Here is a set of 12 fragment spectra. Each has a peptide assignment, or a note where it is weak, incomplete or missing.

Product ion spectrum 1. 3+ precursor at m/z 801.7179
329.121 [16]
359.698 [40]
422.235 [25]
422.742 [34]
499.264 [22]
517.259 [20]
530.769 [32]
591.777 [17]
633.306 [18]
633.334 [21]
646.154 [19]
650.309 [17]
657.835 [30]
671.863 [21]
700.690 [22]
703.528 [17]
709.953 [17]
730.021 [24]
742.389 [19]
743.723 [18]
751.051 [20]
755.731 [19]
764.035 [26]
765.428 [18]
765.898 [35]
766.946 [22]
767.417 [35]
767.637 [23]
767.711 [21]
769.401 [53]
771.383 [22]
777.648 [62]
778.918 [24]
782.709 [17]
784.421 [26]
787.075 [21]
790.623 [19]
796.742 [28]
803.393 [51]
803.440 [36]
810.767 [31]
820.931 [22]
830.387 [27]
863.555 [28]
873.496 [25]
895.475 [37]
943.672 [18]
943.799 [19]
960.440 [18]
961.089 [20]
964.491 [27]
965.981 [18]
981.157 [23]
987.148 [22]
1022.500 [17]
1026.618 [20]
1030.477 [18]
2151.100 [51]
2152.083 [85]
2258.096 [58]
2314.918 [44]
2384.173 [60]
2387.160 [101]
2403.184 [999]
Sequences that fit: not identified
Observed mass: 2402.132 Da

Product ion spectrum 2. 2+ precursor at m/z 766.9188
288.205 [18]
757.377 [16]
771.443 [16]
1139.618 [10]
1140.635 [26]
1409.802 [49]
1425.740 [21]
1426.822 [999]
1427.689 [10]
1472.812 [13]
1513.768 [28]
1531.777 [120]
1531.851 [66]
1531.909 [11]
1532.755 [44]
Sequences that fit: no reliable match
Observed mass: 1531.823 Da

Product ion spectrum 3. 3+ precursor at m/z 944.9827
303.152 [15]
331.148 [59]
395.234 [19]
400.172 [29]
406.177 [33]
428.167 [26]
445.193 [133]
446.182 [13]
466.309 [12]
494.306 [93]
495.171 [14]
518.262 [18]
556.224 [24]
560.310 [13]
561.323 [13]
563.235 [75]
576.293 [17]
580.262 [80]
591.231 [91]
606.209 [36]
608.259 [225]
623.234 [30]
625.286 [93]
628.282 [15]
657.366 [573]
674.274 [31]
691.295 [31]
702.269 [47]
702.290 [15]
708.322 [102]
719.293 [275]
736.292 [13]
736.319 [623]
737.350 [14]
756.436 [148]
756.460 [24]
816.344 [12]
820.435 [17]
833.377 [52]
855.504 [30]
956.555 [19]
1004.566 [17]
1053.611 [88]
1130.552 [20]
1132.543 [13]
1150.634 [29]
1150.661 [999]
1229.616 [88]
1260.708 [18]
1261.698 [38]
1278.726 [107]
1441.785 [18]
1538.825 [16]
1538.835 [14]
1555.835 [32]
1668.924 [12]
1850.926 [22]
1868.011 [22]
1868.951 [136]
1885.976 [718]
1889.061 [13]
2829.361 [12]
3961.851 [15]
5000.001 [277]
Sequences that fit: unidentified
Observed mass: 2831.926 Da

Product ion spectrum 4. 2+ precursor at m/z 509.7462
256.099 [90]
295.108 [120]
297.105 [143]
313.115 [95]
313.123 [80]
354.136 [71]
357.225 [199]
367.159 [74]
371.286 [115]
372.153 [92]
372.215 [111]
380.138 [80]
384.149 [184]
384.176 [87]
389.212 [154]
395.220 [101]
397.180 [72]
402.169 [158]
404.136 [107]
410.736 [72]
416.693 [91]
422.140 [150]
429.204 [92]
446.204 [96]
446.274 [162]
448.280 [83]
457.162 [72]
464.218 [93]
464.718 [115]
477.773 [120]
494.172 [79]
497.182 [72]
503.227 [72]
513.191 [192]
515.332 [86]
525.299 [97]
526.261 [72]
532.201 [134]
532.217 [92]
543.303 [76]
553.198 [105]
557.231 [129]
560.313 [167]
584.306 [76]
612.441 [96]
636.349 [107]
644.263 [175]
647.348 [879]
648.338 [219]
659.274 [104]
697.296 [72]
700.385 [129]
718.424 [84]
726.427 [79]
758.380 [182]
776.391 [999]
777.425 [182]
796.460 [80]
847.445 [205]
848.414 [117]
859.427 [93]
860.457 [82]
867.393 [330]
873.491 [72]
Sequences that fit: no reliable match
Observed mass: 1017.478 Da

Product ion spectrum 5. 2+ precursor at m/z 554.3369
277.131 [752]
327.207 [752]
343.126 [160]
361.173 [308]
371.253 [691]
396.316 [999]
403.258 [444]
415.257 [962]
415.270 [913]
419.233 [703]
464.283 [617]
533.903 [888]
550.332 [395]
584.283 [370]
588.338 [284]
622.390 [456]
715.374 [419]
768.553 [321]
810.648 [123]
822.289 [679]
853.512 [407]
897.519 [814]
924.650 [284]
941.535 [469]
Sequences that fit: {"ILSTAPPRPR": "tentative, 55%"}
Observed mass: 1106.659 Da
Fragment assignments:
b4+ 415.257
y5+ 622.390

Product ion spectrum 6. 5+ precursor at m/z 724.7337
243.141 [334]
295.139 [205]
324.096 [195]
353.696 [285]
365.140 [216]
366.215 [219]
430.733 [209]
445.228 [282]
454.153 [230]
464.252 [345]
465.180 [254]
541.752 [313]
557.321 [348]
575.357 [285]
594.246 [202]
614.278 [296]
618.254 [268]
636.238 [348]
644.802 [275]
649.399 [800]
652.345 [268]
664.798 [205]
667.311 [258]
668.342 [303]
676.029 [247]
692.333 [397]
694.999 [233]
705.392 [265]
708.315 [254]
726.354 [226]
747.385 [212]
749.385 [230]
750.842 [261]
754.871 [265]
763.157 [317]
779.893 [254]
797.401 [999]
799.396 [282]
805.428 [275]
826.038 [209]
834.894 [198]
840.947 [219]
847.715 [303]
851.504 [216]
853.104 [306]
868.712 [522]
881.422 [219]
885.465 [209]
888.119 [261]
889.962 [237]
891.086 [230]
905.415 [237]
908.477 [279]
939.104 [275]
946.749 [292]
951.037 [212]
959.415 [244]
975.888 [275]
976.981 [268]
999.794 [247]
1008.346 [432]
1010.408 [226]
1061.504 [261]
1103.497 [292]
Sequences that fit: no peptide assigned
Observed mass: 3618.632 Da

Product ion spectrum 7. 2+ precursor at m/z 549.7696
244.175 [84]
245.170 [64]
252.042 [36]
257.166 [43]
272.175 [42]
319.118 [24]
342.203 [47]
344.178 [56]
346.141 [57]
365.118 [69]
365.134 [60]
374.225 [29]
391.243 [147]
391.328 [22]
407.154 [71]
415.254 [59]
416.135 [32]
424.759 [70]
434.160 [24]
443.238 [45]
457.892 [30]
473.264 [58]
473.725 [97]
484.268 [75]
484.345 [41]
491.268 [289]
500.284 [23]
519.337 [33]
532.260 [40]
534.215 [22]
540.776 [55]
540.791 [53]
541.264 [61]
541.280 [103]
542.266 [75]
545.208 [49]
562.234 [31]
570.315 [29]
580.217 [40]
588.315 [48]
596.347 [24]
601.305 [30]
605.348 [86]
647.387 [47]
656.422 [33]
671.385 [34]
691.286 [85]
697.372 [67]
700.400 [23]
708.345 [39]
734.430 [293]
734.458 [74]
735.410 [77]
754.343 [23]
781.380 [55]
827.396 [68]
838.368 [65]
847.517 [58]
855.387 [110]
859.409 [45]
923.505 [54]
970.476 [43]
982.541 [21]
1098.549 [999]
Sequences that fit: not identified
Observed mass: 1097.525 Da

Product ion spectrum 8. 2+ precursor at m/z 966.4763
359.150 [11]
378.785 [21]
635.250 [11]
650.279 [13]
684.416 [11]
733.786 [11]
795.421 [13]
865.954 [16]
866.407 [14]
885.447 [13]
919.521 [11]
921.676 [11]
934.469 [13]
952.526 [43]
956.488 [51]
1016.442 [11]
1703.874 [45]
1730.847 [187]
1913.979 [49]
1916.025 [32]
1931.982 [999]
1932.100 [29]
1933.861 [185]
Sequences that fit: no peptide assigned
Observed mass: 1930.938 Da

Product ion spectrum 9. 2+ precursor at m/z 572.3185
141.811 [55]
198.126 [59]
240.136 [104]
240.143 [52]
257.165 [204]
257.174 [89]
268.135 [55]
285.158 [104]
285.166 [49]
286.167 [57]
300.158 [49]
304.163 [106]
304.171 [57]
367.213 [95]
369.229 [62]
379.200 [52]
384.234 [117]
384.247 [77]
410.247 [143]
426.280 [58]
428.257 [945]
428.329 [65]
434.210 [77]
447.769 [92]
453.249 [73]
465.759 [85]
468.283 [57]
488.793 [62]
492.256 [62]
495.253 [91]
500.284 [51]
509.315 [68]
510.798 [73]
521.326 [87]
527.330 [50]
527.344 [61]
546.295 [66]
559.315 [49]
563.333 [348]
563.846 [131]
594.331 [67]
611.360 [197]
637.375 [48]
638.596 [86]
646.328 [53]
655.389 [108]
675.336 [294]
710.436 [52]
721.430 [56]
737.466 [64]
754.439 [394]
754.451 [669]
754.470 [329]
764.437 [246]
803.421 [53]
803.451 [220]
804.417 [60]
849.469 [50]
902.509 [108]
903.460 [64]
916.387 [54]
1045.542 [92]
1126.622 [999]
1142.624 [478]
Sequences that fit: {"QLVKELEER": "fair, 75%"}
Observed mass: 1142.622 Da
Fragment assignments:
y5+ 675.336
y7+ 902.509
y2+ 304.163
y4+ 546.295
y6+ 803.421

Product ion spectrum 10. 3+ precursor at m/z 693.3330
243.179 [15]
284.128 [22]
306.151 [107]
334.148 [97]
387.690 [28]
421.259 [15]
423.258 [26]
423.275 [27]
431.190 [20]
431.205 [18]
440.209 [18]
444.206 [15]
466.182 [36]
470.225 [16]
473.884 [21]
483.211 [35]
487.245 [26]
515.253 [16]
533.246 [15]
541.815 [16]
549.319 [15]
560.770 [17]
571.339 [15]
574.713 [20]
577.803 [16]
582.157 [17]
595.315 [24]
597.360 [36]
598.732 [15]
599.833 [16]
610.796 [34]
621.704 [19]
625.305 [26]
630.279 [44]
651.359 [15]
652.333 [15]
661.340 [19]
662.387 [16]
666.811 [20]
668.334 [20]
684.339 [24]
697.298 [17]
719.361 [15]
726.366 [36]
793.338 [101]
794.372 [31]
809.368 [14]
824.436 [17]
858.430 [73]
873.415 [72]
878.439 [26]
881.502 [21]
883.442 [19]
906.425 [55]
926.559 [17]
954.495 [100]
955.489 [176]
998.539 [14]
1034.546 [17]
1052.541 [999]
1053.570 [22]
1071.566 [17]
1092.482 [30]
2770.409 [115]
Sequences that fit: {"NNC(cam)FEKAIDLFEFM(ox)KR": "tentative, 45%"}
Observed mass: 2076.977 Da
Fragment assignments:
b6+ 793.338
y6+ 873.415
y5+ 726.366
b9+ 1092.482

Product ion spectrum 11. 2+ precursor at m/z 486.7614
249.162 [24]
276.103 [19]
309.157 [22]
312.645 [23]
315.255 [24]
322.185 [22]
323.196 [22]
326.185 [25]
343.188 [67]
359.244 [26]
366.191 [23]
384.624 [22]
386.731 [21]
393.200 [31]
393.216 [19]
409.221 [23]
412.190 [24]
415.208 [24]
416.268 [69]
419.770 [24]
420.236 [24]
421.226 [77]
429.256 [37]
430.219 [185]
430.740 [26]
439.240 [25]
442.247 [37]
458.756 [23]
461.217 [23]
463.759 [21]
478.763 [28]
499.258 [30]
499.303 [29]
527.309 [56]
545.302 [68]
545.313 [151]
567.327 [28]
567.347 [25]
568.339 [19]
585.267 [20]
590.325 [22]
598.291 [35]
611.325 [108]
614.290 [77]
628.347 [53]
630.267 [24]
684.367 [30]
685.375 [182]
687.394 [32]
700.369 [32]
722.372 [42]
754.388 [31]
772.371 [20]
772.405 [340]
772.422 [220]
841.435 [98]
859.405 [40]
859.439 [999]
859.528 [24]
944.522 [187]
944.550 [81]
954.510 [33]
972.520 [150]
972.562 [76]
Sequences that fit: {"LSSYYIAR": "tentative, 45%"}
Observed mass: 971.508 Da
Fragment assignments:
y7+ 859.439
y6+ 772.405
y7++ 430.219
y5+ 685.375
p+ 972.520
y7-H2O+ 841.435
b5+ 614.290
y5++ 343.188
y6-H2O+ 754.388
y3+ 359.244

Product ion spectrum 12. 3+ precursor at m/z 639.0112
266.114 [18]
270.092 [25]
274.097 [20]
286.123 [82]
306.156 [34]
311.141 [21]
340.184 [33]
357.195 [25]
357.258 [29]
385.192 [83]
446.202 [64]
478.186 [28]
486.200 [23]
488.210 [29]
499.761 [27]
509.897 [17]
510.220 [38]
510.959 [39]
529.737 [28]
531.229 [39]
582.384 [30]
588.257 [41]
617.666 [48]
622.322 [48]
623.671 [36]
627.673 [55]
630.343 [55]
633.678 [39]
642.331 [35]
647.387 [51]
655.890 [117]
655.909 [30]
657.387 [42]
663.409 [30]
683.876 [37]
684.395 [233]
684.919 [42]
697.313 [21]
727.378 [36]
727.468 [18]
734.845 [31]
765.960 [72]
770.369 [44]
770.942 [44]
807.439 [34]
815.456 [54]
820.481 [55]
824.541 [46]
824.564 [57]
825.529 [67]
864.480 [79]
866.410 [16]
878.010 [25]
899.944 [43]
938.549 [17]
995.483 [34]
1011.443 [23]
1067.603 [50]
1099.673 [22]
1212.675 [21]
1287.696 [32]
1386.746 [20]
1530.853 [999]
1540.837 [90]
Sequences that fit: {"GNNVYGPNQFPEKLIPK": "good, 90%"}
Calculated monoisotopic mass: 1913.9999 Da
Observed mass: 1914.012 Da
Fragment assignments:
y13+ 1530.853
y12++ 684.395
y11++ 655.890
b4+ 385.192
b3+ 286.123
y14++ 815.456
y7+ 824.541
b6-NH3+ 588.257
b5-NH3+ 531.229
y3+ 357.258
y9+ 1099.673
y6+ 727.468

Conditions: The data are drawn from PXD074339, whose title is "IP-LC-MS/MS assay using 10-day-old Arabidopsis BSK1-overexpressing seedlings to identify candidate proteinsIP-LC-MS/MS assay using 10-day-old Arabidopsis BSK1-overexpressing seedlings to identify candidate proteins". In terms of species, the sample is from Arabidopsis thaliana. The sample: material: seedlings; time: 10 days; extract: anti-GFP immunoprecipitation. The peptides come from proteins digested with trypsin. The fragmentation method was CID, and the measurements were made on timsTOF Pro.